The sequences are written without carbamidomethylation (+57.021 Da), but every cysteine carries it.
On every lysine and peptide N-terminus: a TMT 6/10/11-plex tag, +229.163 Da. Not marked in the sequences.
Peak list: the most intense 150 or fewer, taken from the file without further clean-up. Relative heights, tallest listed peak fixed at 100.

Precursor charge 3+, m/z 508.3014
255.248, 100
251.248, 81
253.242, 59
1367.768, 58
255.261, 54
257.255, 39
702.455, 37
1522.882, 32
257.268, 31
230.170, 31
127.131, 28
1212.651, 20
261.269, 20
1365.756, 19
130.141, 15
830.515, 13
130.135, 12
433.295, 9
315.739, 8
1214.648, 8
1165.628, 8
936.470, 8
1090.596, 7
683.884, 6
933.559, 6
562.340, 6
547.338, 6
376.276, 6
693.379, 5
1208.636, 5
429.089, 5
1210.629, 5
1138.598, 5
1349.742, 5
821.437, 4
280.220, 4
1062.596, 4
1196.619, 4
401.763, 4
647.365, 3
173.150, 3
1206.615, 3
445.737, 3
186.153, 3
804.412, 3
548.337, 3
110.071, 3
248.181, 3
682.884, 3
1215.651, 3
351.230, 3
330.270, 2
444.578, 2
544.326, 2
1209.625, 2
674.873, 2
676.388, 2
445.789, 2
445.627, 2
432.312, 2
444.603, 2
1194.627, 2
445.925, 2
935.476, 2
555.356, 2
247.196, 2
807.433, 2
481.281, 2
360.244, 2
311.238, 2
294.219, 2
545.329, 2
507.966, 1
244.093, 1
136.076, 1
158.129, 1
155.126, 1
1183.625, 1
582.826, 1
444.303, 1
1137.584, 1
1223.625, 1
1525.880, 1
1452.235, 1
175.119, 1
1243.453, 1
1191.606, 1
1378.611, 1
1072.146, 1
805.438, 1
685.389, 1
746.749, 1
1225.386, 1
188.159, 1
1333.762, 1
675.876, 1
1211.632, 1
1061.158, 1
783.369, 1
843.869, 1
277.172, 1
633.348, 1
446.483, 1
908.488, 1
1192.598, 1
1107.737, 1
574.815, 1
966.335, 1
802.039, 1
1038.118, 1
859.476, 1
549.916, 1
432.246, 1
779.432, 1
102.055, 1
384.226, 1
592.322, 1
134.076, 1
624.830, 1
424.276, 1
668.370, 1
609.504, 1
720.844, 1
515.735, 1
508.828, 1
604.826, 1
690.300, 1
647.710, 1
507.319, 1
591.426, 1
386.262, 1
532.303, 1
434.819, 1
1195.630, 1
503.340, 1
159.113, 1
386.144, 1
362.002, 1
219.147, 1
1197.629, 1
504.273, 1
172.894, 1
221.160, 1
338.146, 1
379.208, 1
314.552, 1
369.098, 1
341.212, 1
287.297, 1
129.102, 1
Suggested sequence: KDQMEGK (prob. 90%)
Modifications: only the fixed ones
Chemical formula: C57[13C]12H118N13[15N]3O19S
Mass error: +2.0 ppm
Matched intensity: 24%
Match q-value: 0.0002
Protein's organism: Cyprinodon variegatus
Interpreted peaks: 376.28 = y1, 433.30 = y2, 562.34 = y3, 693.38 = y4, 821.44 = y5, 936.47 = y6, 294.22 = b1++, 702.46 = b2, 830.52 = b3, 481.28 = b4++, 1090.60 = b5, 544.33 = y3-H2O, 804.41 = y5-NH3, 1062.60 = a5, 1522.88 = prec, 102.06 = imm E, 230.17 = tag ion, 127.13 = reporter ion, 130.14 = reporter ion, 130.14 = reporter ion, 545.33 = y3-H2O 13C

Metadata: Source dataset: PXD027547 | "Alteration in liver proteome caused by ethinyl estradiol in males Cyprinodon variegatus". The sample derives from Cyprinodon variegatus. The sample: run type: fraction series; material: liver; sex: male; TMT mix: 5 ethinyl estradiol 100 ng/L pools and 5 solvent control (DMSO) pools; time: 7 days exposure. Proteins were subjected to digestion with trypsin. Spectrometer: LTQ Orbitrap Elite.